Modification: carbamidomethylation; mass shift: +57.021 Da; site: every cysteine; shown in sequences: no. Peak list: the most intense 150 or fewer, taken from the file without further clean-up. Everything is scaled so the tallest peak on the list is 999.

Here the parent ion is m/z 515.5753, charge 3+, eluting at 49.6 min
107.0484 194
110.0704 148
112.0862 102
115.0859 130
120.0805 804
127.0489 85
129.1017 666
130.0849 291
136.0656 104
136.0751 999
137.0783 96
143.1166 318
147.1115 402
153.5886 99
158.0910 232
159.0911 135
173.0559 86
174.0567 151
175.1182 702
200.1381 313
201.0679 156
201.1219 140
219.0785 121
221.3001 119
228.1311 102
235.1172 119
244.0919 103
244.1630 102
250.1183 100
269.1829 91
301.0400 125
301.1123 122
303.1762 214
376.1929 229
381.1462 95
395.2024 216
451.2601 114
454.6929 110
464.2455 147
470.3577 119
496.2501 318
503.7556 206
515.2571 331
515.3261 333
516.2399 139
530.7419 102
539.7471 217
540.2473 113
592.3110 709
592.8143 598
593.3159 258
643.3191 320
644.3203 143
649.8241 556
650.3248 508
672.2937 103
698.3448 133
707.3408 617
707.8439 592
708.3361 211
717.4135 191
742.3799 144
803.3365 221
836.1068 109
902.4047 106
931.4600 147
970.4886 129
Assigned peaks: 112.0862 [imm R-NH3], 120.0805 [imm F], 136.0751 [imm Y], 137.0783 [imm Y+i], 158.0910 [y1-NH3], 173.0559 [DG internal], 175.1182 [y1], 219.0785 [a2], 395.2024 [y3], 496.2501 [y4], 592.3110 [y10^2], 592.8143 [y10^2+i], 593.3159 [y10^2+2i], 643.3191 [y5], 644.3203 [y5+i], 649.8241 [y11^2], 650.3248 [y11^2+i], 698.3448 [y12-H2O^2], 707.3408 [y12^2], 707.8439 [y12^2+i], 742.3799 [y6], 803.3365 [b7], 902.4047 [b8], 970.4886 [y8]
ID: MDDGRVEVFTGYR (confidence 99%)
Molecular formula: C66H101N19O22S; Monoisotopic mass: 1543.7089 Da; Error: -3.1 ppm; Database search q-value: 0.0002; Neutral mass: 1543.704 Da; Residues the ladder does not order: G4-R5, V6-E7, G11-Y12

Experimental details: The sample comes from Nitrospira moscoviensis. Sample details: run type: fraction series; strain: M-1; genome: NZ_CP011801.1; material: cells; medium: NOB mineral salts medium with nitrite; setting: membrane bioreactor, steady state; extract: soluble protein fraction, high pH reversed-phase fractionated; fraction: high pH fraction 3. Digestion enzyme: trypsin. MS/MS acquired on Q Exactive.